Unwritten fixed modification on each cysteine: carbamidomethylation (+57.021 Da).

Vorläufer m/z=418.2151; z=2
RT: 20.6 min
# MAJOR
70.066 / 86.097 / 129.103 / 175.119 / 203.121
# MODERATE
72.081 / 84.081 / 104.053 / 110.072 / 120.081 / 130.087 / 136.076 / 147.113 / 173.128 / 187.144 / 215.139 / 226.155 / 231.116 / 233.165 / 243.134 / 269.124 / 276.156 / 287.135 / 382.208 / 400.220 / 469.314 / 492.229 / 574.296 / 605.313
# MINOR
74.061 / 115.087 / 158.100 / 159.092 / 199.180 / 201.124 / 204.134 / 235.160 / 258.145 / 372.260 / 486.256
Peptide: MVISEEK (confidence 0.98)
Calculated monoisotopic mass: 834.4157 Da
Precursor mass error: -0.1 ppm
Cleavages seen: 4 of 6
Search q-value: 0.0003
Protein: Titin (Ttn, A2ASS6)
Organism: Mus musculus
Peak labels:
immonium V: 72.081
immonium K-NH3: 84.081
immonium L/I: 86.097
immonium M: 104.053
y1-H2O: 129.103
y1-NH3: 130.087
y1: 147.113
a2: 203.121
b2: 231.116
y2-H2O: 258.145
y2: 276.156
y4: 492.229
y5: 605.313

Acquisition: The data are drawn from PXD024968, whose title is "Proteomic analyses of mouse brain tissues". Sample species: Mus musculus. Proteins were cut into peptides with trypsin. Acquisition: HCD on Q Exactive HF.